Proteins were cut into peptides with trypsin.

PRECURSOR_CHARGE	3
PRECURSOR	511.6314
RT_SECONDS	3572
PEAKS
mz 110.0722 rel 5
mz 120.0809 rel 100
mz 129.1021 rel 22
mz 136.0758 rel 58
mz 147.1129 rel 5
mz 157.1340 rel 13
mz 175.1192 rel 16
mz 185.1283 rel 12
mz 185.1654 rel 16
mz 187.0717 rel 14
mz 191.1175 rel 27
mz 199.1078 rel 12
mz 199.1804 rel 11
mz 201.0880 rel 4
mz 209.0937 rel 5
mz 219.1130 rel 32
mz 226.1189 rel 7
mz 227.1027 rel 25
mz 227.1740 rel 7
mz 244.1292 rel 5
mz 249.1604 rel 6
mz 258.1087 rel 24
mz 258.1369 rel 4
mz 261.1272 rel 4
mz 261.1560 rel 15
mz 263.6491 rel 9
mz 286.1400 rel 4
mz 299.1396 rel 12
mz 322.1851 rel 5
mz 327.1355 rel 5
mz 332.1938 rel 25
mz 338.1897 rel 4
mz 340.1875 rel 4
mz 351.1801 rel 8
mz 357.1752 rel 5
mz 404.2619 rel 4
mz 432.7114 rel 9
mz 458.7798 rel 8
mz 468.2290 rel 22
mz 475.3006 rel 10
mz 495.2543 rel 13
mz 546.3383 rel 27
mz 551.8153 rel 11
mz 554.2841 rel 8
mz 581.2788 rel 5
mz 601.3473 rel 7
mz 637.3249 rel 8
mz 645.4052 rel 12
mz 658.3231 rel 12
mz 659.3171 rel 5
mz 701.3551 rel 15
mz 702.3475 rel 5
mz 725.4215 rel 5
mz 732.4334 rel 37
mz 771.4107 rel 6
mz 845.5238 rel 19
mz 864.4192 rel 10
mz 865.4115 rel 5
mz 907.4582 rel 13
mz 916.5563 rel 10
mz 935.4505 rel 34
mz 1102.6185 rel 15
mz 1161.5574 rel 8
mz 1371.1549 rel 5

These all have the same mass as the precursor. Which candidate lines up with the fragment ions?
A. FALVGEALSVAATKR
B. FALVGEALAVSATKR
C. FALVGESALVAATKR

FALVGEALSVAATKR, listed as A. Totals of matched b and y ions: 14 for A, 12 for B and 12 for C.

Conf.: 99%
Peak identities:
* 175.1192 = y_1
* 404.2619 = y_3
* 475.3006 = y_4
* 546.3383 = y_5
* 645.4052 = y_6
* 732.4334 = y_7
* 845.5238 = y_8
* 916.5563 = y_9
* 458.7798 = y_9++
* 1102.6185 = y_11
* 551.8153 = y_11++
* 601.3473 = y_12++
* 219.1130 = b_2
* 332.1938 = b_3
* 191.1175 = a_2
* 157.1340 = internal AL-CO
* 185.1283 = internal AL
* 187.0717 = internal GE
* 201.0880 = internal EA
* 226.1189 = internal AAT-H2O
* 244.1292 = internal AAT
* 258.1087 = internal GEA
* 286.1400 = internal VGE
* 357.1752 = internal VGEA
* 120.0809 = imm(F)
Likely interfering peptide: RHPYFYAPELLYYANK [z=4] - y_1 147.1129, y_2 261.1560, y_4 495.2543, b_4 554.2841, y_5 658.3231, b_5 701.3551, b_6 864.4192, b_7 935.4505